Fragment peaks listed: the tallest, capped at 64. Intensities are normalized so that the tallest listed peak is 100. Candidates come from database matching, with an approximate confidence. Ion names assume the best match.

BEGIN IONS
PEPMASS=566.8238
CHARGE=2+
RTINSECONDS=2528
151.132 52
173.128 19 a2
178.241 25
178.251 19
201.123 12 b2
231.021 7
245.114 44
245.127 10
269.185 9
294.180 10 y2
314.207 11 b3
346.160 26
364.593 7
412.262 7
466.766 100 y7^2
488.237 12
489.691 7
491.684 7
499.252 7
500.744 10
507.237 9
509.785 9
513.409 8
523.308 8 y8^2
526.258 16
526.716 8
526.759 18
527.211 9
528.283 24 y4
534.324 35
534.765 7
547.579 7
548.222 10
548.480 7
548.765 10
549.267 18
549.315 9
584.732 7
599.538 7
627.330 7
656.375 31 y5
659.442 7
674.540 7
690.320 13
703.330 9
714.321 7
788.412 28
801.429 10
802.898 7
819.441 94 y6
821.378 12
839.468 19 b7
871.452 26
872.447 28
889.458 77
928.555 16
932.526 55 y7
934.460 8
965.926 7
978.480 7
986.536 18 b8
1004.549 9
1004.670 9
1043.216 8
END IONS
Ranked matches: {"SLLYKYAFK": 0.99}
Modified residues: none | Chemical formula: C57H85N11O13 | Protein's organism: Homo sapiens | Neutral mass: 1131.633 Da

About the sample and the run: In terms of species, the sample is from Homo sapiens. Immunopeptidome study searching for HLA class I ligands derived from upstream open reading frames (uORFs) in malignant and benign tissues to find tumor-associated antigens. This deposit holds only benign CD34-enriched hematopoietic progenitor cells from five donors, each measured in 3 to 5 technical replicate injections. Sample conditions: material: CD34-enriched hematopoietic progenitor cells from mobilized blood; clinical group: benign (no hematological malignancy); extract: HLA class I peptides (W6/32 immunoaffinity); method: nano-LC-MS/MS, Orbitrap Fusion Lumos, CID, positive. There was no protease digestion in this experiment. MS2 fragmentation method: CID.